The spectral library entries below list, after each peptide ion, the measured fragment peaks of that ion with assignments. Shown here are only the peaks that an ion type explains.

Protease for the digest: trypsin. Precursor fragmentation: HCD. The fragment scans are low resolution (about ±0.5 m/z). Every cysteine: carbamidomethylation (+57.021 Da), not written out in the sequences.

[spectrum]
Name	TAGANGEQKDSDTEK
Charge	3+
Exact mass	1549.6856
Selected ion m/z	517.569
|| mz || Int. || ion ||
|| 129.14 || 0.04 || y1-H2O+ ||
|| 145.15 || 0.47 || a2+ ||
|| 147.16 || 0.04 || y1+ ||
|| 173.13 || 0.28 || b2+ ||
|| 230.15 || 0.03 || b3+ ||
|| 377.19 || 0.05 || y3+ ||
|| 511.58 || 0.06 || precursor-H2O+++ ||
|| 568.89 || 0.06 || y10++ ||
|| 625.79 || 0.10 || y11++ ||
|| 661.52 || 0.10 || y12++ ||
|| 681.01 || 0.10 || y13-H2O++ ||
|| 689.76 || 1.00 || y13++ ||
|| 694.20 || 0.04 || y6+ ||
|| 695.22 || 0.01 || y6+ iso1 ||
|| 725.52 || 0.40 || y14++ ||
Estimated confidence: 0.99